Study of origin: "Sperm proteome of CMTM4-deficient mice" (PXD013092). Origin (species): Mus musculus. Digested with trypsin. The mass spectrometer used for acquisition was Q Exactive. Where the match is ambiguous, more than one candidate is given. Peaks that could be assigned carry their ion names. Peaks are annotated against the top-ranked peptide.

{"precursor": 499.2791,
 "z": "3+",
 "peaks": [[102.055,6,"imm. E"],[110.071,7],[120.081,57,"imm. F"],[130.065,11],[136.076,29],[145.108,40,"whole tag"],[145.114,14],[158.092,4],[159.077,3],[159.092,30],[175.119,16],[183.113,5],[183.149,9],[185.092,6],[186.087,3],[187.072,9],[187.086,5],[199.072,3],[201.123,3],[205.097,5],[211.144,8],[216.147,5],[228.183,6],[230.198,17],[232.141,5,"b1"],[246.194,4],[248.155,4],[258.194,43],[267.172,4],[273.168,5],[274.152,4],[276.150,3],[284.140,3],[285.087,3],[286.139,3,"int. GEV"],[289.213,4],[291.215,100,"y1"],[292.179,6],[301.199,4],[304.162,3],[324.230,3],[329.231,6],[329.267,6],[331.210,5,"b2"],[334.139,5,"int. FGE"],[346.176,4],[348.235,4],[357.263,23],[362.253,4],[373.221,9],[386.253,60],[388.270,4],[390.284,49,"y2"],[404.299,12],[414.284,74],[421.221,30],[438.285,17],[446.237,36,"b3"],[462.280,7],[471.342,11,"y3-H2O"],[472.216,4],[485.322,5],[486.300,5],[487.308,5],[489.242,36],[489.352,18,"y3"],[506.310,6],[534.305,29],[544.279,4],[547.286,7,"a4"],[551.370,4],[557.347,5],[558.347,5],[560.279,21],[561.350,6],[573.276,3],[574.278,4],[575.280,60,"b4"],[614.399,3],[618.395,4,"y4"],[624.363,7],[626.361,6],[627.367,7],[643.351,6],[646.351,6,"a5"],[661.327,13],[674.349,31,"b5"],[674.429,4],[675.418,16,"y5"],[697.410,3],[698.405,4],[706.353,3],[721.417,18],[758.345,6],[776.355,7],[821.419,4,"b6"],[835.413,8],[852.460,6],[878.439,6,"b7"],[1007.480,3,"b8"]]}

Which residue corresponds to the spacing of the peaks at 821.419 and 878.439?
Between the peaks lies a gap of 57.020, matching glycine (G), for which the residue mass is 57.021.

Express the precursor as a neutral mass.
(m/z − 1.00728) × 3 = 1494.815 Da.

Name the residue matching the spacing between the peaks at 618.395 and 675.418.
Peak-to-peak difference 57.023; matches glycine (G), residue mass 57.021.

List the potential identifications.
[iTRAQ4plex]-SVDEVFGEVVK[iTRAQ4plex], very high, 99%

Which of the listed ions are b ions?
b1, b2, b3, b4, b5, b6, b7 and b8.

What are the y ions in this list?
y1, y2, y3, y4 and y5.